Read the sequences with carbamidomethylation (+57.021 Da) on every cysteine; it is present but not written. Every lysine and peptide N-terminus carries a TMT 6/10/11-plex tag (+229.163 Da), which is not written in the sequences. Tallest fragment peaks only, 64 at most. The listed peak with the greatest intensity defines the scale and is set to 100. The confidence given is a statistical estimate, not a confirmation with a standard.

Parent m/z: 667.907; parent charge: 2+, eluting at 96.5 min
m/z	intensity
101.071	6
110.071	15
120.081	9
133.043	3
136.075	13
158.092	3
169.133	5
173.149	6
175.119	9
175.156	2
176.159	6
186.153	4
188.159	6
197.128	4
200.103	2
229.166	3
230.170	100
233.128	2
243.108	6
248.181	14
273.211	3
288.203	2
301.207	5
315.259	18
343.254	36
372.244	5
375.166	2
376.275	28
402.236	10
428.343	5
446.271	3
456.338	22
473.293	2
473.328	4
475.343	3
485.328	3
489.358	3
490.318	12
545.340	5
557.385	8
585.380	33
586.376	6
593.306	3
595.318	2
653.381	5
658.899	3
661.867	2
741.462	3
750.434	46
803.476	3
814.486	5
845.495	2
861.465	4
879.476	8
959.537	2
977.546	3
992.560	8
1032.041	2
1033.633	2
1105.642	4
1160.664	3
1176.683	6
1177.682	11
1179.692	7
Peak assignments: 230.170: tag ion, 750.434: y(4), 343.254: b(1), 585.380: b(3), 376.275: y(1), 456.338: b(2), 315.259: a(1), 490.318: y(2), 557.385: a(3), 992.560: y(6), 879.476: y(5), 428.343: a(2), 861.465: y(5)-H2O, 658.899: precursor-H2O 2+, 959.537: b(6), 473.293: y(2)-NH3, 845.495: b(5), 375.166: LM[Oxidation]N internal
Best hit: LLELM[Oxidation]NK
Estimated probability: 95%
Chemical formula: C54[13C]8H109N11[15N]2O16S
Organism: Mus musculus
Measured neutral mass: 1333.799 Da
Order not fixed by the main ion series: L4-M5

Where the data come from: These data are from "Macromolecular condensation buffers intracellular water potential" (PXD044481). The sample was taken from Mus musculus. Lysis in urea, Lys-C/trypsin digestion, TMT10plex labelling, pooled, basic pH reverse-phase fractionation into 18 fractions, nanoLC-MS/MS on Q Exactive Plus, data-dependent acquisition. Conditions of this sample: material: primary lung fibroblasts; tmt channels: control, hypoosmotic, hyperosmotic, low temperature, high temperature (duplicates) mixed in one run. The protease used was trypsin. The experiment used HCD for fragmentation.